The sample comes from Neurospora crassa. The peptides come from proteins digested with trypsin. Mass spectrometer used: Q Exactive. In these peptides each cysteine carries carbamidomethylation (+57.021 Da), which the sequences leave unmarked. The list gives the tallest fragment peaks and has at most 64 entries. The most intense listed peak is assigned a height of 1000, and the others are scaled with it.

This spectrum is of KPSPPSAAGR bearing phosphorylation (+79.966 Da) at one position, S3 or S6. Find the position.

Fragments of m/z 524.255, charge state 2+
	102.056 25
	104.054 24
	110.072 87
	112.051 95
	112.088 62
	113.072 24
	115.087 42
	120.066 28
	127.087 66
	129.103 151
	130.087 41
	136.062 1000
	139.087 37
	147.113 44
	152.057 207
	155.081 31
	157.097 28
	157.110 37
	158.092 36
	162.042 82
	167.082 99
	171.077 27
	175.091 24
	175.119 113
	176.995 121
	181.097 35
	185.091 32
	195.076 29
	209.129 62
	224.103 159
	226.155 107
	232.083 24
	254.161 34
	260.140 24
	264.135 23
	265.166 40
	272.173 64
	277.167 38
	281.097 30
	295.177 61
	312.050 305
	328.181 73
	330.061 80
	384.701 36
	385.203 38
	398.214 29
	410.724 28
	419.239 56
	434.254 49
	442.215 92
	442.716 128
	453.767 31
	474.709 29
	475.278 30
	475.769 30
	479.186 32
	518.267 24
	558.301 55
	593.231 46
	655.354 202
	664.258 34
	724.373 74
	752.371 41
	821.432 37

Putting the modification on S3 matches y7++ at 328.181, y6 at 558.301 and y7 at 655.354; putting it on S6 does not. The site turns out to be S3: KPS[Phospho]PPSAAGR.

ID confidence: confident
Annotated peaks: {"y7": 655.354, "y1": 175.119, "b2": 226.155, "y8-H3PO4": 724.373, "y7++": 328.181, "b2-NH3": 209.129, "immonium R-NH3": 112.088, "b3-H3PO4": 295.177, "y6": 558.301, "y1-H2O": 157.110, "y9-H3PO4": 821.432, "y1-NH3": 158.092}